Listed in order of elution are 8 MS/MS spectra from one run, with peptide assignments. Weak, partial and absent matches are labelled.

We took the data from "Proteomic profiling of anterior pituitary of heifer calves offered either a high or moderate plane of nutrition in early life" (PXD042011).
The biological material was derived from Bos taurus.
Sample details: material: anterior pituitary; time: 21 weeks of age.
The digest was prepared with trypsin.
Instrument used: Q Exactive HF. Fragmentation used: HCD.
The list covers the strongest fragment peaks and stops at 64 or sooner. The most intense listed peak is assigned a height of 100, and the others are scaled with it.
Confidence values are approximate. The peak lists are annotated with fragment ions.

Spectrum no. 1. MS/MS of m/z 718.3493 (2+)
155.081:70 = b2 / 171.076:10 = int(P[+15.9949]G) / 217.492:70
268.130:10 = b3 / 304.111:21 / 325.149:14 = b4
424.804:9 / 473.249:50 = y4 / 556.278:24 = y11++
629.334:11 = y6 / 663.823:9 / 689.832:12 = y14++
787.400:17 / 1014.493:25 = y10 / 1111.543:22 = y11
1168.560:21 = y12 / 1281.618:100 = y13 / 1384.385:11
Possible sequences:
  GPP[+15.9949]GPP[+15.9949]GTNGVP[+15.9949]GQR (0.75)

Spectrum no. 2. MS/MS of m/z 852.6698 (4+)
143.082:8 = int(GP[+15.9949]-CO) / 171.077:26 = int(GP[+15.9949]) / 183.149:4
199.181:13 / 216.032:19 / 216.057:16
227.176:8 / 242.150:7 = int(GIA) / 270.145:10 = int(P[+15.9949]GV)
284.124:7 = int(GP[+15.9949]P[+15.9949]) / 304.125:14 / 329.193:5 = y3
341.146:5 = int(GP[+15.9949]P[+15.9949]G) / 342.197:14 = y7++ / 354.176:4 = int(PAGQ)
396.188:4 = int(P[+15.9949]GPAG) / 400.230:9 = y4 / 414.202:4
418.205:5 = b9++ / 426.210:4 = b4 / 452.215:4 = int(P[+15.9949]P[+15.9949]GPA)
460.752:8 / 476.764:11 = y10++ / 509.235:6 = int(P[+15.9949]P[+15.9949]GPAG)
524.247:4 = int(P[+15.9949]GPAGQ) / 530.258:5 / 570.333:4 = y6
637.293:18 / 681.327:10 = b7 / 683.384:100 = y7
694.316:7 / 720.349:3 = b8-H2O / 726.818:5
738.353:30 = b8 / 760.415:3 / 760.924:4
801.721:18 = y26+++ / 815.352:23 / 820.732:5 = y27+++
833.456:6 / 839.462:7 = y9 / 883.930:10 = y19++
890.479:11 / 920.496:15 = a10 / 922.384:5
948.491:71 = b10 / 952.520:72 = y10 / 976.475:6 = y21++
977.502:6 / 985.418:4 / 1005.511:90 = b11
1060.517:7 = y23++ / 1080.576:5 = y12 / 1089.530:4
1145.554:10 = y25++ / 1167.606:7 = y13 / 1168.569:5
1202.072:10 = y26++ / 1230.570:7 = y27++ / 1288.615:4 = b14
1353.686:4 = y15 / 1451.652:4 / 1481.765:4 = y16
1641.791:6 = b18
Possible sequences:
  DGPRGPTGPIGP[+15.9949]P[+15.9949]GPAGQP[+15.9949]GDKGESGAP[+15.9949]GVP[+15.9949]GIAGPR (0.75)

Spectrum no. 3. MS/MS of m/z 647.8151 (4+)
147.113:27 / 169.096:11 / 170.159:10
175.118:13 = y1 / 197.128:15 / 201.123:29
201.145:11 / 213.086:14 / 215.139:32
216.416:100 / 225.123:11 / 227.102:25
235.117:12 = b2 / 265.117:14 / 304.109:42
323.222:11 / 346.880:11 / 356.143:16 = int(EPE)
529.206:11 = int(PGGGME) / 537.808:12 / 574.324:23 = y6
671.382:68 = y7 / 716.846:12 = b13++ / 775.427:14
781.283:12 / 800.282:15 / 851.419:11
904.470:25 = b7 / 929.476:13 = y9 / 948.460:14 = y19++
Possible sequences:
  HPDRWIVPGGGMEPEEEPGTAAVR with an M+1 precursor (0.90)
Molecular formula: C112H171N33O36S

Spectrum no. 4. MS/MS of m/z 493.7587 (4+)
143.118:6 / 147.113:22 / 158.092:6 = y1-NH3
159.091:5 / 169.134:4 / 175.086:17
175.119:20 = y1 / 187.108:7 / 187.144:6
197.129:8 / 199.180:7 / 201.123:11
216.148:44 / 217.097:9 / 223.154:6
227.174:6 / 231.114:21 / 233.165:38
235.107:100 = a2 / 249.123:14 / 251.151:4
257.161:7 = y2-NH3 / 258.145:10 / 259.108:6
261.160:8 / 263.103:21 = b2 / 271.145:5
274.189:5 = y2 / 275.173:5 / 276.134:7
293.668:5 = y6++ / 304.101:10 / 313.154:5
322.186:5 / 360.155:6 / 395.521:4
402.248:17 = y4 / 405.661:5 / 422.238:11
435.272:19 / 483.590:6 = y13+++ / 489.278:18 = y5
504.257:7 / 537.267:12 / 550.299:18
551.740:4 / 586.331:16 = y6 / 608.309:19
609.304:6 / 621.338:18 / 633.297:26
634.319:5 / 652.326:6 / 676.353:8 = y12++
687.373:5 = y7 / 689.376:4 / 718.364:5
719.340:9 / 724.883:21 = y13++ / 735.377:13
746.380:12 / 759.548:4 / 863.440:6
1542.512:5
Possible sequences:
  DFLFPHLREETPSGAVR with an M+1 precursor (0.99)
Molecular formula: C89H135N25O26

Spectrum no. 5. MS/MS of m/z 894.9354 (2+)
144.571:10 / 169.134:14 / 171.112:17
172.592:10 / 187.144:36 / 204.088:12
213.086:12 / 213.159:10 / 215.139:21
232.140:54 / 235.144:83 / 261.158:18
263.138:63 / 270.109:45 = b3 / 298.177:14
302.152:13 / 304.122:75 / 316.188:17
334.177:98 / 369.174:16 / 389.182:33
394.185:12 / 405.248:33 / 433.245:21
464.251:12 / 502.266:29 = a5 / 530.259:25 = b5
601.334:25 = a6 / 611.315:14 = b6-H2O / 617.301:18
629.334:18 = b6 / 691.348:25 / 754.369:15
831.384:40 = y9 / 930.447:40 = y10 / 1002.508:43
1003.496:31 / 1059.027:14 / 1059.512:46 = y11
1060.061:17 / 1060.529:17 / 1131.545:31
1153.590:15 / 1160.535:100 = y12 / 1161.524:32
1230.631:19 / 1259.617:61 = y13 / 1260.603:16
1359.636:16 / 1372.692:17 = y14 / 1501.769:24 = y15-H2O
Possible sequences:
  GPDFLVTEVEN[-17.0265]GGSLGSK (0.35)

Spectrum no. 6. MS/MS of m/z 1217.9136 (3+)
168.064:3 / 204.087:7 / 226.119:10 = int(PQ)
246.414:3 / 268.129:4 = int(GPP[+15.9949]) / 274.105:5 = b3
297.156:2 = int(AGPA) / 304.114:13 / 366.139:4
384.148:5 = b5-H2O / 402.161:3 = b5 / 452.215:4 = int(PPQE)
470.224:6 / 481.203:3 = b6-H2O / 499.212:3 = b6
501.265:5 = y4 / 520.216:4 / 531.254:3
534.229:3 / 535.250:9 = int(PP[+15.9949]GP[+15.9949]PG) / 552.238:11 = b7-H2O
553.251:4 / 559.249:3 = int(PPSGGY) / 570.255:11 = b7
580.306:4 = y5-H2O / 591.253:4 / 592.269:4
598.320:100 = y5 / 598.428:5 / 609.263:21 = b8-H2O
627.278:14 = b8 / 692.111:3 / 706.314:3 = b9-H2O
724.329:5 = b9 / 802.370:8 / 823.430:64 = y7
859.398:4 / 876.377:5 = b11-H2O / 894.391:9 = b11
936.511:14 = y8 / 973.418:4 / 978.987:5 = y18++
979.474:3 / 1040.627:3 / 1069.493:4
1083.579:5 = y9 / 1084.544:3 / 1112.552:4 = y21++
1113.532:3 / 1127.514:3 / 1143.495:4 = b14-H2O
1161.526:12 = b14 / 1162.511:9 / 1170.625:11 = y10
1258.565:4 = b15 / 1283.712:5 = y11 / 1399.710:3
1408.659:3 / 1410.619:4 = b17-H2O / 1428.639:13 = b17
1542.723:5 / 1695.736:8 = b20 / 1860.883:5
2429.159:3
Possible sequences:
  TGDAGPAGPP[+15.9949]GP[+15.9949]PGPP[+15.9949]GPP[+15.9949]GPPSGGYDLSFLPQPPQEK (0.20)
  TGDAGPAGPP[+15.9949]GPP[+15.9949]GPP[+15.9949]GP[+15.9949]PGPPSGGYDLSFLPQPPQEK (0.20)

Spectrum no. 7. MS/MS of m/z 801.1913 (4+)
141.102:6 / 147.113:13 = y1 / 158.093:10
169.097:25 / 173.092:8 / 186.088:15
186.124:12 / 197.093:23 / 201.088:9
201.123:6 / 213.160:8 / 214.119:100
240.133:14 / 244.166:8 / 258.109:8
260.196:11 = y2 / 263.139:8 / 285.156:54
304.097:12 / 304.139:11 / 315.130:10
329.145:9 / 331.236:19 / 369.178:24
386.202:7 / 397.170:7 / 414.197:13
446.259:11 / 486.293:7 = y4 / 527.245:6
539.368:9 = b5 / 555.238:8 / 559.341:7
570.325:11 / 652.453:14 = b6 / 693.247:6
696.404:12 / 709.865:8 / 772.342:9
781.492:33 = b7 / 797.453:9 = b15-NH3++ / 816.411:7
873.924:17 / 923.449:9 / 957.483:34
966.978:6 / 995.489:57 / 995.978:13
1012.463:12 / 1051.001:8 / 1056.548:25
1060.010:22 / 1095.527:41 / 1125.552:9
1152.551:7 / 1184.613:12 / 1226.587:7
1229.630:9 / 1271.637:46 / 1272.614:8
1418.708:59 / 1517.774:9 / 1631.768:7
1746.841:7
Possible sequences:
  VRGLLIEPAANSYLLAERDIYLENPEIK with an M+2 precursor (0.60)

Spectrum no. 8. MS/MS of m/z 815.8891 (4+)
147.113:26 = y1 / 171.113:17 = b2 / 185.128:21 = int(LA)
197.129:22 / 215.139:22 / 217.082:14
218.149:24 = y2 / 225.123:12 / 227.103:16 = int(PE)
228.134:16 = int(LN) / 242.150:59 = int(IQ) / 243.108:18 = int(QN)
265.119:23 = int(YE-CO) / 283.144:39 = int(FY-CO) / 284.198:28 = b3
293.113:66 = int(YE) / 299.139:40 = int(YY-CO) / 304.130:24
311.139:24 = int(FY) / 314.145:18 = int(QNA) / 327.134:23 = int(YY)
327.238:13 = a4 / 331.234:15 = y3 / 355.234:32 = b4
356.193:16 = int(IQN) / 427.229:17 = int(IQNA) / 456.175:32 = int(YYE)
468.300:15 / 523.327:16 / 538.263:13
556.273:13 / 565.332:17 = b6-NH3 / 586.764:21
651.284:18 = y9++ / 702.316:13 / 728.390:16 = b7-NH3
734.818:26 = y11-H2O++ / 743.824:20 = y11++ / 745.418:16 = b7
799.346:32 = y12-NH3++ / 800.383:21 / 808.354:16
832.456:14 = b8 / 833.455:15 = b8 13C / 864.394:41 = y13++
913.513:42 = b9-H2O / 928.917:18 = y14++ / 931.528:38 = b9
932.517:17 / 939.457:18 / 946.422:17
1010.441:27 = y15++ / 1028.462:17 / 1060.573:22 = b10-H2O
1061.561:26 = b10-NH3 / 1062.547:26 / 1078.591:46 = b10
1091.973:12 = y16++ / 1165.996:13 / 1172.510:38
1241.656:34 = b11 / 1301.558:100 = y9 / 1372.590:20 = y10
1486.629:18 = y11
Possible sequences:
  LGLALNYSVFYYEIQNAPEQAC[+305.0682]HLAK (0.80)